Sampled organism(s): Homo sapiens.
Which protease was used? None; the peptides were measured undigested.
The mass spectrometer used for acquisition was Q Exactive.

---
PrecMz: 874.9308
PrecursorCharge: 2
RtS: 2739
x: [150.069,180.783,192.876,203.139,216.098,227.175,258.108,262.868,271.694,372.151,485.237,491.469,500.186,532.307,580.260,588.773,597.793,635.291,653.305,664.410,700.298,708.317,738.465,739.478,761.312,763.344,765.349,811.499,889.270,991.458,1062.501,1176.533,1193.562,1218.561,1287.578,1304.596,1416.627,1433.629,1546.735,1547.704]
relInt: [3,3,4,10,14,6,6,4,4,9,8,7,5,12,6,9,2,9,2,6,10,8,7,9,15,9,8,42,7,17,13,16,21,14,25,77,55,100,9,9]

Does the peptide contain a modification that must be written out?
No.

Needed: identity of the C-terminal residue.
Residue: alanine (A).

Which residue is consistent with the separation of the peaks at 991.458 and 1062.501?
For a gap of 71.043, the match is alanine (A), with residue mass 71.037.

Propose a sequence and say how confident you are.
SQNNYRIDANQELLA, probability 0.99

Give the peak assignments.
203.139: y2, 216.098: b2, 763.344: b6, 991.458: b8, 1062.501: b9, 1176.533: b10, 588.773: b10++, 1304.596: b11, 1433.629: b12, 1546.735: b13, 580.260: b10-NH3++, 1287.578: b11-NH3, 1416.627: b12-NH3, 708.317: b12-H2O++, 765.349: b13-NH3++, 227.175: LL internal, 258.108: QE internal, 372.151: NQE internal, 485.237: NQEL internal

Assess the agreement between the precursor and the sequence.
The calculated m/z equals 874.9317; accordingly, the error equals -1.1 ppm.